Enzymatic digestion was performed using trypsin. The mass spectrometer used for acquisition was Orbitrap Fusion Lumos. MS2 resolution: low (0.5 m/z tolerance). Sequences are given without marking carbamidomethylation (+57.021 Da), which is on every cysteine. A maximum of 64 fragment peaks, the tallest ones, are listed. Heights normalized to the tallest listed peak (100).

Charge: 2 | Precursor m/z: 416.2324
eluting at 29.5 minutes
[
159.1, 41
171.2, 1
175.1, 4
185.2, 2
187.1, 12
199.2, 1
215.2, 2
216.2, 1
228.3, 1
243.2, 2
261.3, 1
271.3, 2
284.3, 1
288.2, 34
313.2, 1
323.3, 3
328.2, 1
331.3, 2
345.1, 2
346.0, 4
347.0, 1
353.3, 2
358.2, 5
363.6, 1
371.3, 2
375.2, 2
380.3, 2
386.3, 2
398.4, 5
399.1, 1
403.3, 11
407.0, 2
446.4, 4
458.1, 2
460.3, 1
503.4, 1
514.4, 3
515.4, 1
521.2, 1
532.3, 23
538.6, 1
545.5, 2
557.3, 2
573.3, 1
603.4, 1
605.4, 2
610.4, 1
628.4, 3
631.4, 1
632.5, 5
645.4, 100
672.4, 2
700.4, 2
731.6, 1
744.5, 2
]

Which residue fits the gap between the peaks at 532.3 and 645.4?
Measured gap 113.1 versus residue mass 113.1: a match to leucine or isoleucine (L/I).

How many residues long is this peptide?
7 residues.

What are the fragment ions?
y1 = 175.1, y2 = 288.2, y3 = 403.3, y4 = 532.3, y5 = 645.4, y5(2+) = 323.3, b2 = 187.1, y3-17 = 386.3, y4-18 = 514.4, y5-17 = 628.4, a2 = 159.1

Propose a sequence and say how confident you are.
SVLEDLR
Estimated confidence: near certain, 99%
Runners-up: nothing close

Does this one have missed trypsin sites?
No, none.

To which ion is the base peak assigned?
That peak, m/z 645.4, is y5: the last 5 residues (LEDLR), charge 1+.